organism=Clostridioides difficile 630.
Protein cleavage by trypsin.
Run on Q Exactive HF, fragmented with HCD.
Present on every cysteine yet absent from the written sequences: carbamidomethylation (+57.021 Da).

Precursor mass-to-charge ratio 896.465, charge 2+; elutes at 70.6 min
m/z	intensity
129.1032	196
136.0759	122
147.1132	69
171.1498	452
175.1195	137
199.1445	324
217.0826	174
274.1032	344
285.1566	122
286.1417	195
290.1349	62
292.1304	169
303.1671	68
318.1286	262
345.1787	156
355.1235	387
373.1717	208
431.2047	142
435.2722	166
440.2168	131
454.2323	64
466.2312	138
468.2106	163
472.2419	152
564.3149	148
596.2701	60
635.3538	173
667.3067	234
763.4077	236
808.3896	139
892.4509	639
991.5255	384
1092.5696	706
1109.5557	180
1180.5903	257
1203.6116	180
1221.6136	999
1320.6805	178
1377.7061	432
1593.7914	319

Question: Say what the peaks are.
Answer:
a2+: 171.15
y1+: 175.12
b2+: 199.14
internal SE: 217.08
internal SEG: 274.10
internal EGV: 286.14
internal VSEG: 373.17
y3+: 435.27
b5-H2O+: 454.23
b5+: 472.24
y4+: 564.31
y5+: 635.35
y6+: 763.41
y7+: 892.45
y8+: 991.53
y9+: 1092.57
y10-H2O+: 1203.61
y10+: 1221.61
y11+: 1320.68
y12+: 1377.71
y14+: 1593.79

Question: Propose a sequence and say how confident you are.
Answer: VVSEGVETVEQAEFLR (confidence 90%)

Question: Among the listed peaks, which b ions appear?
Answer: b2 and b5.